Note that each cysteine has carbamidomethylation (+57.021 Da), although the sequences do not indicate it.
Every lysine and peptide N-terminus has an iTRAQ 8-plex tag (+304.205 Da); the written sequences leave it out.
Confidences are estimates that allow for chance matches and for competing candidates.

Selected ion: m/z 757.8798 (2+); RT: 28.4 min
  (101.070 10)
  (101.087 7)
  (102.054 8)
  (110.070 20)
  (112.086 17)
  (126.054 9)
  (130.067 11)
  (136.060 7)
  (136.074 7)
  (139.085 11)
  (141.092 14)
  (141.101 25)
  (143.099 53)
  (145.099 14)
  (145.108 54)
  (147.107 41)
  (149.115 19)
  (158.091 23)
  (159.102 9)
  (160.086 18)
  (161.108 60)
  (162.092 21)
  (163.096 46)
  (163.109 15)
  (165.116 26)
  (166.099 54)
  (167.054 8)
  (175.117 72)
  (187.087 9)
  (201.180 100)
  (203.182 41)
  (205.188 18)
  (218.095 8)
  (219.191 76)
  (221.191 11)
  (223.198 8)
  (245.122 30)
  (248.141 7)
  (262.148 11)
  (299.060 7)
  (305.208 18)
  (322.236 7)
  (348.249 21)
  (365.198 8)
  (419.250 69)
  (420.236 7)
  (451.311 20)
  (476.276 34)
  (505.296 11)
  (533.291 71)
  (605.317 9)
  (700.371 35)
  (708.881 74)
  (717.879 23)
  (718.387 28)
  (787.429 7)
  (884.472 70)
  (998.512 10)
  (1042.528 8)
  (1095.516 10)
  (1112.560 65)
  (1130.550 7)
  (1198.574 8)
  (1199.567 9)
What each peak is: y1 (175.117); y2 (262.148); y4 (476.276); y5 (605.317); b1 (419.250); b2 (533.291); y1-NH3 (158.091); y2-NH3 (245.122); y8-H3PO4 (884.472); y9-H3PO4 (998.512); b7-H3PO4 (1042.528); a2 (505.296); p-H3PO4 2+ (708.881); E immonium (102.054); R-NH3 immonium (112.086); intact tag (305.208)
Peptide call: NNPS[+79.9663]LETISR (firm)
PTMs: phosphorylation on S4; Formula: C53[13C]7H104N18[15N]O24P; Error: +0.4 ppm; Share of listed intensity explained: 33%; Bonds covered: 6 of 9; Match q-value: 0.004; Precursor neutral mass: 1513.745 Da; Residues the ladder does not order: P3-L5, T7-I8

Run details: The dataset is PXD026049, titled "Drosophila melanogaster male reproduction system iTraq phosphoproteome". The analysed material came from Drosophila melanogaster. Experimental condition: material: male reproductive system (testis, accessory gland, ejaculatory duct, ejaculatory bulb); extract: TiO2 phosphopeptide enrichment; mixed conditions: Wolbachia wMel-infected and uninfected males, 3 replicates each. The proteins underwent trypsin digestion. Mass spectrometer Q Exactive HF, fragmentation HCD.